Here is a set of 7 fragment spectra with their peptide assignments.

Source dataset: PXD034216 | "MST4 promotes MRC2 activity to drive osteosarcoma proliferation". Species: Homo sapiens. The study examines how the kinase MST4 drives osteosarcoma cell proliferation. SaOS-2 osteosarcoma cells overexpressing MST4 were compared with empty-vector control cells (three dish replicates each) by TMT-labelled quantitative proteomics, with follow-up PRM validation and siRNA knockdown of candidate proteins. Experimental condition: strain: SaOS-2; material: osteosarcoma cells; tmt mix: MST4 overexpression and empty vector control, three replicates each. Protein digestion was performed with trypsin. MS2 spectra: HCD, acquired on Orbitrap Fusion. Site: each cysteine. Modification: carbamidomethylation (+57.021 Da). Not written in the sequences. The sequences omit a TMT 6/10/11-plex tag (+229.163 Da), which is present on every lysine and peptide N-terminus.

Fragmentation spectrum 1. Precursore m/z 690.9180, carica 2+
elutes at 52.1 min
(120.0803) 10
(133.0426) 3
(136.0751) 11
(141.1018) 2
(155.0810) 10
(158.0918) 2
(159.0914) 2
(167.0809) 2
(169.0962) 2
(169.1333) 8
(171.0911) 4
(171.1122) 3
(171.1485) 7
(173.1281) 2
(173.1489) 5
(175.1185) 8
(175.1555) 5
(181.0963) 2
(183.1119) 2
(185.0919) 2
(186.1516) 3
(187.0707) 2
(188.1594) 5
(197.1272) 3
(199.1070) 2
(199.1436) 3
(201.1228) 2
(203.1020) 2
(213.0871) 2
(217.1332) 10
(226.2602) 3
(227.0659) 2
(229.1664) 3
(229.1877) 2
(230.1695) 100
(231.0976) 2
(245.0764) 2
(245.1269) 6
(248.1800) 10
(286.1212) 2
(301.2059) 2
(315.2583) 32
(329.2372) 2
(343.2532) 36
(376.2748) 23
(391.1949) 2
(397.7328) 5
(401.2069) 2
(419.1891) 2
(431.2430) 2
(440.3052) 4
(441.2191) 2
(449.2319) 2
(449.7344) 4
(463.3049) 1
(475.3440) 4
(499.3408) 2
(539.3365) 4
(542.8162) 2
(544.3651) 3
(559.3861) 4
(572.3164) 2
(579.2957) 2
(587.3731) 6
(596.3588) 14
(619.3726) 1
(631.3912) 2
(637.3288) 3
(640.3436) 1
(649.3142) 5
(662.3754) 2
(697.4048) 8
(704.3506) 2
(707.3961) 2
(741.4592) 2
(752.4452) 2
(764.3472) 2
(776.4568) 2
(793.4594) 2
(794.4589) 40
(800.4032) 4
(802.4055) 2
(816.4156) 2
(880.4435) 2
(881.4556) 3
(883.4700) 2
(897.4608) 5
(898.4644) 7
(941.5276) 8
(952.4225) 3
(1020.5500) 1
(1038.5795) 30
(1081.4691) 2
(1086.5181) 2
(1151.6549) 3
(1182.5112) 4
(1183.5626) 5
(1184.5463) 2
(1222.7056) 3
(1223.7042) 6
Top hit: LPFPTGYK
How sure: 0.99
What each peak is:
- 230.1695: cleaved tag
- 794.4589: y5
- 343.2532: b1
- 315.2583: a1
- 1038.5795: y7
- 376.2748: y1
- 596.3588: y3
- 136.0751: imm(Y)
- 120.0803: imm(F)
- 217.1332: int. PF-28
- 941.5276: y6
- 697.4048: y4
- 587.3731: b3
- 245.1269: int. PF
- 397.7328: y5^2+
- 539.3365: y2
- 440.3052: b2
- 171.1122: int. PT-28
- 199.1070: int. PT
- 419.1891: int. PTGY
- 181.0963: int. PT-18

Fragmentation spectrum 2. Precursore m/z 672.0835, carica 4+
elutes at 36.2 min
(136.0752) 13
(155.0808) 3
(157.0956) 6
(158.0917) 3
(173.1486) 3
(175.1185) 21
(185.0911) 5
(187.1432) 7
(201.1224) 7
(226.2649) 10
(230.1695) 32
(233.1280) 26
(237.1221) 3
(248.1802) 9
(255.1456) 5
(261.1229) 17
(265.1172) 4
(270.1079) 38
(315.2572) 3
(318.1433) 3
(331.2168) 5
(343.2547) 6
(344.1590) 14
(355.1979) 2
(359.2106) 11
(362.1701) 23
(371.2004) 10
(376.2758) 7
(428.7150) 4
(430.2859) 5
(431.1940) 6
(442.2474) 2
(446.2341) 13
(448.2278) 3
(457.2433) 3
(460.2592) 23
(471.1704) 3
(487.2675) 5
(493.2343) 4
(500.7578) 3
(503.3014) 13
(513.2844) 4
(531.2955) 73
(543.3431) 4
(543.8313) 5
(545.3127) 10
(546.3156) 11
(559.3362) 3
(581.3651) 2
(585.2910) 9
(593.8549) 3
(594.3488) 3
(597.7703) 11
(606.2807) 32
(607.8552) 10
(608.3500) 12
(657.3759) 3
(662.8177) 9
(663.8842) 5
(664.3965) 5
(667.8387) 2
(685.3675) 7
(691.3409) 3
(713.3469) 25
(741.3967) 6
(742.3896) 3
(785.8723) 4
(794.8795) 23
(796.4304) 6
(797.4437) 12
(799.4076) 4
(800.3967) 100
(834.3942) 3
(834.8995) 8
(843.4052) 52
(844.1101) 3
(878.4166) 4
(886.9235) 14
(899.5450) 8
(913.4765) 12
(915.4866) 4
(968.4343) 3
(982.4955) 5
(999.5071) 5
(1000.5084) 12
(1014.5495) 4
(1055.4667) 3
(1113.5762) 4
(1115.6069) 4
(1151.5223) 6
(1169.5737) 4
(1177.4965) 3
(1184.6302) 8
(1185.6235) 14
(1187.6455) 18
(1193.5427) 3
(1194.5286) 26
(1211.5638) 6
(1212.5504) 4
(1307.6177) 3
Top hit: ETAPGDISPYTIPEEDRHCIR
How sure: 0.99
What each peak is:
- 800.3967: b6
- 531.2955: b3
- 843.4052: y13^2+
- 270.1079: int. PGD
- 230.1695: cleaved tag
- 606.2807: y9^2+
- 233.1280: int. PY-28
- 1194.5286: y9-17
- 713.3469: y11^2+
- 362.1701: int. PYT
- 794.8795: y12^2+
- 460.2592: b2
- 175.1185: y1
- 261.1229: int. PY
- 886.9235: y14^2+
- 344.1590: int. PYT-18
- 136.0752: imm(Y)
- 503.3014: a3
- 1000.5084: b8
- 913.4765: b7
- 359.2106: b1
- 597.7703: y9-17^2+
- 371.2004: y5^2+
- 585.2910: y4
- 662.8177: y10^2+
- 834.8995: y13-17^2+
- 685.3675: b5
- 201.1224: int. IS
- 157.0956: int. SP-28
- 741.3967: y5
- 1211.5638: y9
- 185.0911: int. SP
- 331.2168: a1
- 982.4955: b8-18
- 493.2343: y7^2+
- 513.2844: b3-18
- 878.4166: y14-17^2+
- 785.8723: y12-18^2+
- 428.7150: y6^2+
- 265.1172: int. YT
- 968.4343: y7-17
- 158.0917: y1-17
- 657.3759: a5
- 471.1704: int. PEED
- 834.3942: y13-18^2+
- 1193.5427: y9-18
- 155.0808: int. PG
- 237.1221: int. YT-28
- 1307.6177: y10-17
- 448.2278: y3
- 442.2474: b2-18

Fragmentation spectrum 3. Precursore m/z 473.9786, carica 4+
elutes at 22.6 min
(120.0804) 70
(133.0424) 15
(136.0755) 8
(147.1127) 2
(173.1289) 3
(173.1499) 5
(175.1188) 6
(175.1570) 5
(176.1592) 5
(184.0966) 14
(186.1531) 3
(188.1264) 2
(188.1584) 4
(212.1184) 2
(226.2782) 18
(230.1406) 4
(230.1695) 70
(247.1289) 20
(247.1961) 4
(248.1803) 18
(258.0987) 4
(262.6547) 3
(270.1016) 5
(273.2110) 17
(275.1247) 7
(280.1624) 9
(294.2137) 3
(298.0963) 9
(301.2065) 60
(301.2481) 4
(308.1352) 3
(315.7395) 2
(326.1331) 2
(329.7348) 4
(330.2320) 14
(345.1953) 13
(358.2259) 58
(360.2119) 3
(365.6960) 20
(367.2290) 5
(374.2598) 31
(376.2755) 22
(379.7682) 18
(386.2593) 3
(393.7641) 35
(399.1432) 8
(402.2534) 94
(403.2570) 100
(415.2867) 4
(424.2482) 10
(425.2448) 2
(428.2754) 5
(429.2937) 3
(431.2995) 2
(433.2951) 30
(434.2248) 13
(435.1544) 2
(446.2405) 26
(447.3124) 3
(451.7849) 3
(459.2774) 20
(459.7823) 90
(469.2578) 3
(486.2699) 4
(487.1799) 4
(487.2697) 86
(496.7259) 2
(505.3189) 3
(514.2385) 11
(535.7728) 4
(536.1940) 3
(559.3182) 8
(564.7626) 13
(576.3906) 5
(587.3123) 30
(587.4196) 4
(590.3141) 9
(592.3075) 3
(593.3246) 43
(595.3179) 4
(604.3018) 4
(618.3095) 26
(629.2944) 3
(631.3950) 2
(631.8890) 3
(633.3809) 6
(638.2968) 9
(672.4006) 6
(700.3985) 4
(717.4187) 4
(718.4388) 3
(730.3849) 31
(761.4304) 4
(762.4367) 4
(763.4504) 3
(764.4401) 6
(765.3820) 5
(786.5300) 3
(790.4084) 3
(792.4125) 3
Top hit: QEMFTCHHCGK
How sure: 0.99
What each peak is:
- 487.2697: b2
- 120.0804: imm(F)
- 230.1695: cleaved tag
- 358.2259: b1
- 593.3246: y3
- 730.3849: y4
- 433.2951: y2
- 618.3095: b3
- 376.2755: y1
- 459.2774: a2
- 365.6960: y4^2+
- 133.0424: imm(C(cam))
- 330.2320: a1
- 564.7626: y7^2+
- 434.2248: y5^2+
- 514.2385: y6^2+
- 590.3141: a3
- 638.2968: y8^2+
- 399.1432: int. TCH
- 765.3820: b4
- 415.2867: y2-18
- 629.2944: y8-18^2+
- 469.2578: b2-18
- 435.1544: int. CHH

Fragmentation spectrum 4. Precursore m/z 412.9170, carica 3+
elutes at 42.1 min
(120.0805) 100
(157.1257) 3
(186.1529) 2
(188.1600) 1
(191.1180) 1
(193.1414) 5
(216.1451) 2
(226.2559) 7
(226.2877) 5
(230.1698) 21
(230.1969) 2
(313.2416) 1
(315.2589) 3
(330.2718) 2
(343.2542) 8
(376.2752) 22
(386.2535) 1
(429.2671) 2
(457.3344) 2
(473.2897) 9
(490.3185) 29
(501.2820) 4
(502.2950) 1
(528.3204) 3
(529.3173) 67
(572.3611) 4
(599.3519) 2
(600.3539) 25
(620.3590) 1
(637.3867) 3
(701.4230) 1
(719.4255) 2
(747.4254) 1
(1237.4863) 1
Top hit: LADAFNK
How sure: 0.95
What each peak is:
- 120.0805: imm(F)
- 529.3173: b3
- 490.3185: y2
- 600.3539: b4
- 376.2752: y1
- 230.1698: cleaved tag
- 473.2897: y2-17
- 343.2542: b1
- 572.3611: a4
- 315.2589: a1
- 637.3867: y3
- 719.4255: a5
- 747.4254: b5
- 620.3590: y3-17

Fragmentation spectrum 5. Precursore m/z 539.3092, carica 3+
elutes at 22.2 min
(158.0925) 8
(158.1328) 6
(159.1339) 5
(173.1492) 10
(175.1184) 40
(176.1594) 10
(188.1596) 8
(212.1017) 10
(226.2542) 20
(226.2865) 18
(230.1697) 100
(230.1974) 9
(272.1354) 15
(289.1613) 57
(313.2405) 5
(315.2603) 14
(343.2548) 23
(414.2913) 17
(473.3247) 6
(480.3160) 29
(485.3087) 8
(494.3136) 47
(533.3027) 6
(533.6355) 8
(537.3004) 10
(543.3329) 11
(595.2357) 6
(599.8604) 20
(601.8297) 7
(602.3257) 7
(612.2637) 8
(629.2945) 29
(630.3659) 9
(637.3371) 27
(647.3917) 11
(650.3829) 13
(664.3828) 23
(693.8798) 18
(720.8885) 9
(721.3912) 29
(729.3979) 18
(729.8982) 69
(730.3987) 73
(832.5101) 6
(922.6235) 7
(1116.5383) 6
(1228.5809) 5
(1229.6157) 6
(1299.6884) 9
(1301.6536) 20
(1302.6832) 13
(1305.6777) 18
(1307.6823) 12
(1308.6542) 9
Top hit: LAESKPNENR
How sure: 0.99
What each peak is:
- 230.1697: cleaved tag
- 289.1613: y2
- 494.3136: b5^2+
- 175.1184: y1
- 629.2945: y5
- 637.3371: y9^2+
- 664.3828: b8^2+
- 343.2548: b1
- 599.8604: b7^2+
- 414.2913: b2
- 272.1354: y2-17
- 315.2603: a1
- 543.3329: b3
- 537.3004: y7^2+
- 630.3659: b4
- 158.0925: y1-17
- 533.6355: p-17^3+
- 485.3087: b5-18^2+
- 533.3027: p-18^3+

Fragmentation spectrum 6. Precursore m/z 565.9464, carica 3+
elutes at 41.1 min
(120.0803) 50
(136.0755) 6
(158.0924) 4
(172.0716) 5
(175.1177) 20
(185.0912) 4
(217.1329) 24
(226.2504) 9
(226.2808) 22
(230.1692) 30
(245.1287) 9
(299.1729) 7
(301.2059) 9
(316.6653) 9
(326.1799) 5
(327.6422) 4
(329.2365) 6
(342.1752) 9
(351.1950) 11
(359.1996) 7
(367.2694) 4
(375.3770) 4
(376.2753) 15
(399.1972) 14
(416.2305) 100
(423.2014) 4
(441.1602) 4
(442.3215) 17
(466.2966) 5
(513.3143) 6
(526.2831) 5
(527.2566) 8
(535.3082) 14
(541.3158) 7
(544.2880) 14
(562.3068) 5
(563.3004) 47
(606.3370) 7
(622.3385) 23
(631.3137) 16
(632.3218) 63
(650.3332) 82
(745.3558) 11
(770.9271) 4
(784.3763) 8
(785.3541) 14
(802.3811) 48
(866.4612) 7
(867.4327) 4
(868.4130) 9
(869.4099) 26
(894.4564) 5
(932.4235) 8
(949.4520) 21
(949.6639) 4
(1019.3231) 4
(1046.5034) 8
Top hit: ADFSPFGNSQGPSR
How sure: 0.99
What each peak is:
- 416.2305: b2
- 650.3332: b4
- 632.3218: b4-18
- 120.0803: imm(F)
- 802.3811: y8
- 563.3004: b3
- 230.1692: cleaved tag
- 622.3385: a4
- 949.4520: y9
- 175.1177: y1
- 631.3137: y6
- 544.2880: y5
- 785.3541: y8-17
- 399.1972: y4-17
- 535.3082: a3
- 745.3558: y7
- 245.1287: y2-17
- 301.2059: b1
- 342.1752: y3-17
- 527.2566: y5-17
- 784.3763: y8-18
- 932.4235: y9-17
- 1046.5034: y10
- 866.4612: a6
- 359.1996: y3
- 894.4564: b6
- 172.0716: int. GN
- 526.2831: y5-18
- 158.0924: y1-17
- 185.0912: int. SP

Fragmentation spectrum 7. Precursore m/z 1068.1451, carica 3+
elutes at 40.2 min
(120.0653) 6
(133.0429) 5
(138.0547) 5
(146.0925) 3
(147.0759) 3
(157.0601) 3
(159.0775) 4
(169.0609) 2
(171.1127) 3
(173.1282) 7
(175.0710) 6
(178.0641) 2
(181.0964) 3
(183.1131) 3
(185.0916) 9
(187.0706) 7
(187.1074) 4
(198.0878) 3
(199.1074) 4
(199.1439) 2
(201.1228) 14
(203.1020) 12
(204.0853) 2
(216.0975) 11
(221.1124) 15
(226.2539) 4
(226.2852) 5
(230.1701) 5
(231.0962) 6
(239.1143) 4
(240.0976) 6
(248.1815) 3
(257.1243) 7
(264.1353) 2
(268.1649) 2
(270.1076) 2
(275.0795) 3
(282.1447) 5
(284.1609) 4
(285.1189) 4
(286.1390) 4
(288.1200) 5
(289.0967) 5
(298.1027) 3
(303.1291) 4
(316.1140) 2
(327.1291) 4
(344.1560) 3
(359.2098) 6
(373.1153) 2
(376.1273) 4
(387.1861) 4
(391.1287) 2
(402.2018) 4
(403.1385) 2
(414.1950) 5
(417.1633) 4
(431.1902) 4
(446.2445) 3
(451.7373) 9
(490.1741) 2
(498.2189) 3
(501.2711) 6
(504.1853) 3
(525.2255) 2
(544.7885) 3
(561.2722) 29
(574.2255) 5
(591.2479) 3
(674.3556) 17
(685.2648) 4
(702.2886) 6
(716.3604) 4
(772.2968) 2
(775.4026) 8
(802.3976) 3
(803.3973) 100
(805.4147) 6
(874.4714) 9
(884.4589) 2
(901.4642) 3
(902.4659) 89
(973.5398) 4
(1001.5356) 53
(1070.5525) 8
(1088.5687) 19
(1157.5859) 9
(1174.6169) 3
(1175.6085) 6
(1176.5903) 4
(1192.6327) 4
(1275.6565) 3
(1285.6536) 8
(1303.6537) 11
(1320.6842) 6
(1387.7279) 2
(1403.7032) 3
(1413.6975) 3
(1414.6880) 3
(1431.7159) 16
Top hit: ESDLEVVSSQQPTTNCQSSCTEGEVTT
How sure: 0.99
What each peak is:
- 803.3973: b5
- 902.4659: b6
- 1001.5356: b7
- 561.2722: b3
- 1088.5687: b8
- 674.3556: b4
- 1431.7159: b11
- 221.1124: y2
- 201.1228: int. VT
- 203.1020: y2-18
- 1303.6537: b10
- 216.0975: int. SQ
- 1157.5859: b9-18
- 874.4714: a6
- 1070.5525: b8-18
- 775.4026: a5
- 1285.6536: b10-18
- 257.1243: int. QQ
- 187.0706: int. EG
- 173.1282: int. VT-28
- 231.0962: int. TE
- 359.2098: b1
- 1175.6085: b9
- 702.2886: int. PTTNCQ
- 175.0710: int. SS
- 120.0653: y1
- 230.1701: cleaved tag
- 289.0967: int. CQ
- 288.1200: int. TEG
- 414.1950: int. PTTN
- 574.2255: int. PTTNC
- 133.0429: imm(C(cam))
- 303.1291: int. SSQ
- 387.1861: int. GEVT
- 973.5398: a7
- 376.1273: int. TNC
- 199.1074: int. PT
- 159.0775: int. EG-28
- 286.1390: int. GEV
- 285.1189: int. SSQ-18
- 187.1074: int. VS
- 431.1902: int. SSQQ
- 417.1633: int. TEGE
- 1414.6880: b11-17
- 198.0878: int. SQ-18
- 157.0601: int. SS-18
- 298.1027: int. EGE-18
- 147.0759: int. SS-28
- 275.0795: int. NC
- 344.1560: int. SQQ
- 183.1131: int. VT-18
- 171.1127: int. PT-28
- 1275.6565: a10
- 504.1853: int. TNCQ
- 181.0964: int. PT-18
- 1413.6975: b11-18
- 446.2445: b2
- 316.1140: int. EGE
- 403.1385: int. NCQ
- 373.1153: int. CTE-18
- 270.1076: int. TEG-18
- 199.1439: int. VV
- 391.1287: int. CTE
- 884.4589: b6-18
- 490.1741: int. NCQS
- 169.0609: int. EG-18